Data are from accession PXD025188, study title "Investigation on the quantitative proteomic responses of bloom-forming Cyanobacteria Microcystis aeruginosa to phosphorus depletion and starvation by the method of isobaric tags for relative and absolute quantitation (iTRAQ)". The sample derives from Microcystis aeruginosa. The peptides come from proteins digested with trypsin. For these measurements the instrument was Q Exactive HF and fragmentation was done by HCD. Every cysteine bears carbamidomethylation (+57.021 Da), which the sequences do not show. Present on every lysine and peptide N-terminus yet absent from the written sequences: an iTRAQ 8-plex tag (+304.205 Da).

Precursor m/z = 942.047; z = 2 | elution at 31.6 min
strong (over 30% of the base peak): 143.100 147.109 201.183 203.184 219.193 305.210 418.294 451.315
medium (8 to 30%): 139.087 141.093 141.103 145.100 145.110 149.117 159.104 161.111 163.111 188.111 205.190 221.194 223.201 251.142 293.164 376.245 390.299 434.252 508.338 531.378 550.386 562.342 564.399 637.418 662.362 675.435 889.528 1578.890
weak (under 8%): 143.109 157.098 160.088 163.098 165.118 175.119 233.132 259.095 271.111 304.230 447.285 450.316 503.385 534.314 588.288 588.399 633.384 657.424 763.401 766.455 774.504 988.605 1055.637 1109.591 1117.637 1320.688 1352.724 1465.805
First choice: LLGSVDVEESVK
How sure: confident
Formula: C69[13C]14H143N19[15N]2O27
Calculated monoisotopic mass: 1882.0873 Da
Matched intensity: 31%
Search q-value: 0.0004
Protein: Mg-protoporphyrin IX chelatase (chlD, B0JUF2)
Position in protein: 111-122
Taxon: Microcystis aeruginosa
Observed mass: 1882.079 Da
Order not fixed by the main ion series: none
Fragment ions: cleaved tag at 305.210 | a1 at 390.299 | b1 at 418.294 | y1 at 451.315 | a2 at 503.385 | b2 at 531.378 | y2 at 550.386 | b3 at 588.399 | y3 at 637.418 | b4-H2O at 657.424 | b4 at 675.435 | y4 at 766.455 | b5 at 774.504 | b6 at 889.528 | b7 at 988.605 | y7 at 1109.591 | b8 at 1117.637 | y10 at 1352.724 | y11 at 1465.805